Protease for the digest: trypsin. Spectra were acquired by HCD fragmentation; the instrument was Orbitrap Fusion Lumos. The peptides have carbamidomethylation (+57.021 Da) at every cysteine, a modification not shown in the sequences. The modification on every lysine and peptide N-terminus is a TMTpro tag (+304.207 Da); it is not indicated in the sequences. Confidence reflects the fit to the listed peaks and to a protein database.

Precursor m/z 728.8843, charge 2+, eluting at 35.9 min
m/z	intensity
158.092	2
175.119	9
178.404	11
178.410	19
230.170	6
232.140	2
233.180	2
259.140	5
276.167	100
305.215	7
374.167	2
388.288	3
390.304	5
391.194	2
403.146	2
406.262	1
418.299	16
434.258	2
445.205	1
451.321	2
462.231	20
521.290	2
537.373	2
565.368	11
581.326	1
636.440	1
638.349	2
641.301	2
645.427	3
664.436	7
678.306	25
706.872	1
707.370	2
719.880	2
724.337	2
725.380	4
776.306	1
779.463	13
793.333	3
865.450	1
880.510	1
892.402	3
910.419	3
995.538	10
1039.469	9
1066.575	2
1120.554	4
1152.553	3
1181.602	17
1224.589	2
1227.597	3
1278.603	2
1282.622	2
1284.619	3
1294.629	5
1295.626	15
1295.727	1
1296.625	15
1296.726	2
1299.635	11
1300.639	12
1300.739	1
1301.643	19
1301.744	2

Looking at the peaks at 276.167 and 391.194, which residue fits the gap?
Gap: 115.027 | Match: aspartate (D) | Residue mass: 115.027

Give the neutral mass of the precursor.
(m/z − 1.00728) × 2 = 1455.754 Da.

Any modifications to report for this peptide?
No, none.

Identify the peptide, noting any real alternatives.
LFVDTDADTR [99%]

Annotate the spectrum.
175.119 (y1), 276.167 (y2), 391.194 (y3), 462.231 (y4), 678.306 (y6), 793.333 (y7), 892.402 (y8), 1039.469 (y9), 418.299 (b1), 565.368 (b2), 664.436 (b3), 779.463 (b4), 880.510 (b5), 995.538 (b6), 1066.575 (b7), 1181.602 (b8), 158.092 (y1-NH3), 259.140 (y2-NH3), 374.167 (y3-NH3), 445.205 (y4-NH3), 776.306 (y7-NH3), 390.304 (a1), 537.373 (a2), 636.440 (a3), 719.880 (precursor-H2O(2+)), 403.146 (internal-DTDA), 305.215 (tag ion)

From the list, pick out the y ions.
y1, y2, y3, y4, y6, y7, y8 and y9.

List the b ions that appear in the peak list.
b1, b2, b3, b4, b5, b6, b7 and b8.

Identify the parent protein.
Uridine-cytidine kinase 2 (UCK2, Q9BZX2), residues 153 to 162.

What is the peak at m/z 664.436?
What appears at m/z 664.436 is b3, namely the first 3 residues (LFV), charge 1+.